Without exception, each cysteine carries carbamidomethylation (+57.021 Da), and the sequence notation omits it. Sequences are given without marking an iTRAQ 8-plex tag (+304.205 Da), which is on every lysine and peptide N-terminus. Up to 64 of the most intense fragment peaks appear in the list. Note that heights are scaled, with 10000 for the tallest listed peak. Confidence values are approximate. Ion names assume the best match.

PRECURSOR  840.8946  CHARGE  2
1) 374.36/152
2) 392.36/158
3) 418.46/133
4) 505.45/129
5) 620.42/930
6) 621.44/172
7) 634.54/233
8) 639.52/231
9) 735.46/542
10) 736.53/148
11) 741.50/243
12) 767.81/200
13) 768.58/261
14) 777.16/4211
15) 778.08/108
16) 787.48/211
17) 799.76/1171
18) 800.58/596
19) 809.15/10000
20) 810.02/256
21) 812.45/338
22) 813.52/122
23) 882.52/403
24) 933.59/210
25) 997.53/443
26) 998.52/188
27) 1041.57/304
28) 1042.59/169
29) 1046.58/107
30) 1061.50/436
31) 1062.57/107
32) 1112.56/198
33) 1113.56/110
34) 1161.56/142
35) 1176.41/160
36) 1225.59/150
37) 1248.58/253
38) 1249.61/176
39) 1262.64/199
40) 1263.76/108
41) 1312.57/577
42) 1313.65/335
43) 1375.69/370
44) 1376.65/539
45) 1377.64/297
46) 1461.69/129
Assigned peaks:
392.36: b1
620.42: b3
621.44: b3 isotope
882.52: b5
1061.50: y8
1062.57: y8 isotope
Proposed peptide: SIDM[Oxidation]DNYM[Oxidation]LSR
Confidence in the match: probable
Molecular formula: C62[13C]7H113N18[15N]O25S2
Theoretical neutral mass: 1679.7802 Da
Error: -3.3 ppm
Explained intensity: 8%
Observed mass: 1679.775 Da
Residues the ladder does not order: I2-D3, M4-D5, N6-R11

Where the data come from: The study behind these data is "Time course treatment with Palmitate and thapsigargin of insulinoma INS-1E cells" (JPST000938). Taxon: Rattus rattus. Sample conditions: material: INS-1E insulinoma cells; strain: INS-1E. Proteins were digested with trypsin. Note that the data were acquired on LTQ Orbitrap Velos with CID fragmentation. MS2 resolution: low (0.5 m/z tolerance).